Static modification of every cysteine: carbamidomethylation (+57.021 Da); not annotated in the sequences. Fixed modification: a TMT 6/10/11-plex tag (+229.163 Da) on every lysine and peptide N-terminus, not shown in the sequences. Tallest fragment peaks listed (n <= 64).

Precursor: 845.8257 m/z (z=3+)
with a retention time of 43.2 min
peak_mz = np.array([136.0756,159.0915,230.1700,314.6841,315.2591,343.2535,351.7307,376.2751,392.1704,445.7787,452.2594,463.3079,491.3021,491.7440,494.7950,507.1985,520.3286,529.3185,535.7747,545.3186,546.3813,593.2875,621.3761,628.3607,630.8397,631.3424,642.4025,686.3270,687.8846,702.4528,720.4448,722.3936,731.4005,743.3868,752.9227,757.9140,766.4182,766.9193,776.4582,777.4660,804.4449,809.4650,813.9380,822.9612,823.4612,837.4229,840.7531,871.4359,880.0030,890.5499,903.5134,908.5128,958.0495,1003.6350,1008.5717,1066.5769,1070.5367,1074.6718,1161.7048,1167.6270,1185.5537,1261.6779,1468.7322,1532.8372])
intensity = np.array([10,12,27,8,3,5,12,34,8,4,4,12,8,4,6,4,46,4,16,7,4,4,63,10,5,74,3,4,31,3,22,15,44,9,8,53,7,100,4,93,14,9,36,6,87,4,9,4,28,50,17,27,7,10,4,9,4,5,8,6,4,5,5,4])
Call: KDNTATGDISAIIGVTGSK (very high)
Monoisotopic mass: 2534.4524 Da; Intensity explained: 76%; Bonds covered: 14 of 18; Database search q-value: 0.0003; Protein match: Chemotaxis protein CheX (DQK91_15550, A0A6P1ZDF9); Position in protein: 38-56; Organism: Oceanidesulfovibrio marinus; Measured neutral mass: 2534.455 Da
Ion assignments: 766.92 (b11(2+)), 777.47 (y6), 823.46 (b12(2+)), 631.34 (b8(2+)), 621.38 (y4), 757.91 (b11-18(2+)), 890.55 (y7), 520.33 (y3), 731.40 (b10(2+)), 376.28 (y1), 687.88 (b9(2+)), 880.00 (b13(2+)), 908.51 (b14(2+)), 230.17 (tag ion), 720.44 (y5), 722.39 (b10-18(2+)), 351.73 (b2(2+)), 463.31 (y2), 1003.64 (y8), 1161.70 (y10), 958.05 (b15(2+)), 545.32 (b6(2+)), 494.80 (b5(2+)), 1074.67 (y9), 1261.68 (b8), 1532.84 (b11), 1008.57 (b16(2+)), 445.78 (y7(2+)), 702.45 (b2)

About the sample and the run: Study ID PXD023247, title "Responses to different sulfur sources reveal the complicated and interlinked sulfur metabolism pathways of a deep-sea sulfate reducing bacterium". Biological source: Oceanidesulfovibrio marinus. The digesting enzyme was trypsin. Instrument and fragmentation method: Q Exactive Plus, HCD.